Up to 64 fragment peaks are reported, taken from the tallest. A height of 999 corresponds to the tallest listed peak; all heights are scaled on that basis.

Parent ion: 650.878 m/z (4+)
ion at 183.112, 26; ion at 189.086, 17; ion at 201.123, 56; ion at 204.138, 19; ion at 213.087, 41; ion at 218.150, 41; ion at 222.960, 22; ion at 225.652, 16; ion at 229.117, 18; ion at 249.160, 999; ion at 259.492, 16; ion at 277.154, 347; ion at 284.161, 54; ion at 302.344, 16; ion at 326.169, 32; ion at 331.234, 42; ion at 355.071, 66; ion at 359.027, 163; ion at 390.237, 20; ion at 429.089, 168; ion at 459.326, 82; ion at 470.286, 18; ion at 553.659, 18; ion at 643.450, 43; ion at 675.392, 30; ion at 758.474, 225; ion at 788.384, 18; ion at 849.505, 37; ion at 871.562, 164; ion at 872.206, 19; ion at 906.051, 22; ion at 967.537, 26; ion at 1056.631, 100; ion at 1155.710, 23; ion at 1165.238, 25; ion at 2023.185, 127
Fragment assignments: 249.160 a2+; 277.154 b2+; 758.474 y7+; 871.562 y8+; 2023.185 y19+; 1056.631 y10+; 459.326 y4+; 201.123 y2-NH3+; 643.450 y6+; 331.234 y3+; 218.150 y2+; 213.087 internal-PD; 849.505 y16++; 326.169 internal-PDI; 1155.710 y11+; 906.051 y17++; 390.237 b3+; 229.117 internal-DI; 189.086 internal-ST
Plausible peptides:
- YILSTPDISVKDLVGQIDAIKIAK, confident, 99%
Elemental formula: C119H202N28O36; Calculated monoisotopic mass: 2599.4837 Da; Cleavages seen: 13 of 23; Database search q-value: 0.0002; Protein: Putative Mg-chelatase subunit (NVIE_008220, A0A060HIB4); Position in protein: 194-217; Measured neutral mass: 2599.483 Da; Residues the ladder does not order: Y1-I2, S4-T5, P6-D7, S9-L13, G15-Q16, A19-I20, A23-K24

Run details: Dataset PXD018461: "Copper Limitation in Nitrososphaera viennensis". The sample was obtained from Nitrososphaera viennensis EN76. Experimental condition: strain: EN76; material: cells; treatment: copper limitation (TETA chelator); time: 13 days; extract: TRIzol protein extract. Proteins were digested with trypsin. Acquisition instrument: Q Exactive Plus. Processing: isotope clusters collapsed and converted to charge 1; other peaks left as measured.